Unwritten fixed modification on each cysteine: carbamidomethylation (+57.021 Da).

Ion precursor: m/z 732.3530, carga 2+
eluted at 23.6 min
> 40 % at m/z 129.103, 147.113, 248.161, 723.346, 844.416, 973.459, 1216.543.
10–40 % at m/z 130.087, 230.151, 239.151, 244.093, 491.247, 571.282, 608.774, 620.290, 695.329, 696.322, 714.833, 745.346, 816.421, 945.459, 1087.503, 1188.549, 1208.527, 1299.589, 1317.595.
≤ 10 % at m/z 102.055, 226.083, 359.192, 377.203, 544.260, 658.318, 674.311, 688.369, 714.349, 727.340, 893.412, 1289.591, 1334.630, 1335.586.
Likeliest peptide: VREGESSVENETK
How sure: high, 99%
Not ruled out: none found
Modifications: none
Molecular formula: C58H98N18O26
Calculated monoisotopic mass: 1462.6900 Da
Precursor mass error: +1.0 ppm
Bond coverage: 9 of 12
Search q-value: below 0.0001
Protein match: Caveolae-associated protein 2 (Cavin2, Q63918)
Neutral mass: 1462.691 Da
Ion assignments: 102.055 = imm E, 129.103 = y1-H2O, 130.087 = y1-NH3, 147.113 = y1, 226.083 = int. EN-H2O, 230.151 = y2-H2O, 239.151 = b2-NH3, 244.093 = int. EN, 248.161 = y2, 359.192 = y3-H2O, 377.203 = y3, 491.247 = y4, 544.260 = b10²⁺, 571.282 = b5, 608.774 = b11²⁺, 620.290 = y5, 658.318 = b6, 674.311 = y12-NH3²⁺, 723.346 = parent-H2O²⁺, 727.340 = b7-H2O, 745.346 = b7, 816.421 = a8, 844.416 = b8, 945.459 = a9, 973.459 = b9, 1087.503 = b10, 1188.549 = a11, 1208.527 = y11, 1216.543 = b11, 1289.591 = a12, 1299.589 = b12-H2O, 1317.595 = b12

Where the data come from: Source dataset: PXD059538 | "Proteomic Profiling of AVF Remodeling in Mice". Taxon: Mus musculus. Conditions of this sample: material: inferior vena cava tissue; time: postoperative day 7. The proteins had been digested by trypsin. The spectra were recorded on Q Exactive HF.